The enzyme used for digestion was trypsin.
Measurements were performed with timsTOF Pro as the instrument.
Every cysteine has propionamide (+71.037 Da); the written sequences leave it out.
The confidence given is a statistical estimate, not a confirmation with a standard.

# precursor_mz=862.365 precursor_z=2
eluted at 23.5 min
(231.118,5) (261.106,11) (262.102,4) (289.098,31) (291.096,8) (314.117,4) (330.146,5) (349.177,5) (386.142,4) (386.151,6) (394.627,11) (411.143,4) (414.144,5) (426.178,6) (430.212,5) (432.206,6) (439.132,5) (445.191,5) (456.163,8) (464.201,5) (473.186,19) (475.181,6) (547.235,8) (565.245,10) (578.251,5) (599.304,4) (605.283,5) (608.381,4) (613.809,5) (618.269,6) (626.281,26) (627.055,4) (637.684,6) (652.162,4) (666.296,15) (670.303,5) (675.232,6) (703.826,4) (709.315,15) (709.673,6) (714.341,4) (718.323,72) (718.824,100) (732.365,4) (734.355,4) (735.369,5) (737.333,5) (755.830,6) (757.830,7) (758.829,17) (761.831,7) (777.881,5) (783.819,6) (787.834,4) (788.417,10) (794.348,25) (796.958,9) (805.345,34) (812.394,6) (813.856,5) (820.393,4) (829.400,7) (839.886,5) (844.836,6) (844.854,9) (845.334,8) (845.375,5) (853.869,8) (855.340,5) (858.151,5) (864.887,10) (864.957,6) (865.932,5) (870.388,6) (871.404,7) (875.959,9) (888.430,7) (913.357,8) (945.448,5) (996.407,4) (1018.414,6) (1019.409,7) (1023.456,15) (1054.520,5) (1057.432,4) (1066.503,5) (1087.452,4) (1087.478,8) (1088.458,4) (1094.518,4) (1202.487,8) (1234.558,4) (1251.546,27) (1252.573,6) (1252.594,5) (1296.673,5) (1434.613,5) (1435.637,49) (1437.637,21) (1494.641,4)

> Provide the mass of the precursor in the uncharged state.
1722.715 Da, from (m/z − 1.00728) × 2.

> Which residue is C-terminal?
K, that is, lysine.

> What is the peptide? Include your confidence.
NCPSPMQTGATTDDSK
Confidence: 99%

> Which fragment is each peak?
261.106 -> a2; 289.098 -> b2; 349.177 -> y3; 386.151 -> b3; 445.191 -> a4; 456.163 -> b4-NH3; 464.201 -> y4; 473.186 -> b4; 547.235 -> y5-H2O; 565.245 -> y5; 626.281 -> y12^2+; 666.296 -> y6; 709.315 -> y14-H2O^2+; 718.323 -> y14^2+; 718.824 -> y14^2+ iso1; 737.333 -> y7; 794.348 -> y8; 805.345 -> y15^2+; 853.869 -> prec-NH3^2+; 913.357 -> b8-NH3; 1023.456 -> y10; 1251.546 -> y12; 1435.637 -> y14

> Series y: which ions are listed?
y3, y4, y5, y6, y7, y8, y10, y12, y14 and y15.

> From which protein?
ELAV-like protein 4 (ELAVL4, P26378), residues 35 to 50.

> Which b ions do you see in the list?
b2, b3 and b4.